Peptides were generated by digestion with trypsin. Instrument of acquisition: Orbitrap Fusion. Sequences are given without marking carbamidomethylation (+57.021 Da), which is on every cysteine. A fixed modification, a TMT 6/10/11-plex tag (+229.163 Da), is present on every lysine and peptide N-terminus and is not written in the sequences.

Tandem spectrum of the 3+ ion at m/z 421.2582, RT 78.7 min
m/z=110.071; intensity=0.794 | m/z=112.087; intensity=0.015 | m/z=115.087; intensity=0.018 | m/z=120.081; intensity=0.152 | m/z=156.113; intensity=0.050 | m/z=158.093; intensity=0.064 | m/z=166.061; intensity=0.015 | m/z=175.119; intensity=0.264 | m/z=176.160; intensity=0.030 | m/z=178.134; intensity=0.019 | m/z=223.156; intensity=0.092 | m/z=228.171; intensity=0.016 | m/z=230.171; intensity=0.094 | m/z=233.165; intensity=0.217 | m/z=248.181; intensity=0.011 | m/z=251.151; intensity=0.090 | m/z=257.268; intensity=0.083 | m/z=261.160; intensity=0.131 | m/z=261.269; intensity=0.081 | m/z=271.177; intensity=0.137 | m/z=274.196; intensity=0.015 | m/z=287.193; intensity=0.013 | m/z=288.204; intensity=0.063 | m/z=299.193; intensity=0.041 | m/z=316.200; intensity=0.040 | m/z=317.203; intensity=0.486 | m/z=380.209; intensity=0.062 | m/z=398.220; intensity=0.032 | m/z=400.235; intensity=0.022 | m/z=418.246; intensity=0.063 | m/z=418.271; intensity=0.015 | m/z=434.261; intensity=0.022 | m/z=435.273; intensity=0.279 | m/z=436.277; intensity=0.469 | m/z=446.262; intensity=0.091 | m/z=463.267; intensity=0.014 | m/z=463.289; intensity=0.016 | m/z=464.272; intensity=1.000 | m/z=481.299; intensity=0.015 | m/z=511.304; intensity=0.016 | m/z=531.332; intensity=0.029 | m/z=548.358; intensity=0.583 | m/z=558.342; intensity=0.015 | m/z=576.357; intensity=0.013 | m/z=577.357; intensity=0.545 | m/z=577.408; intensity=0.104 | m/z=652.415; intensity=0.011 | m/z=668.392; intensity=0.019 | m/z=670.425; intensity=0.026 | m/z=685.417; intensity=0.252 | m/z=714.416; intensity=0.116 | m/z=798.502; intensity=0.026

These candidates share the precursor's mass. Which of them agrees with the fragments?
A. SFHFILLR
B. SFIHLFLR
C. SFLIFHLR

Select B (SFIHLFLR). Count the b and y ions that match: 5 for A, 10 for B and 7 for C.

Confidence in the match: 0.99
Annotated peaks:
* 464.27 = b2
* 110.07 = immonium H
* 548.36 = y4
* 577.36 = b3
* 317.20 = b1
* 436.28 = a2
* 435.27 = y3
* 175.12 = y1
* 685.42 = y5
* 233.17 = int FI-CO
* 120.08 = immonium F
* 271.18 = y2-NH3
* 261.16 = int FI
* 714.42 = b4
* 230.17 = cleaved tag
* 223.16 = int IH-CO
* 446.26 = b2-H2O
* 251.15 = int IH
* 158.09 = y1-NH3
* 288.20 = y2
* 418.25 = y3-NH3
* 398.22 = int FIH
* 531.33 = y4-NH3
* 798.50 = y6
* 668.39 = y5-NH3
* 511.30 = int FIHL
* 112.09 = immonium R-NH3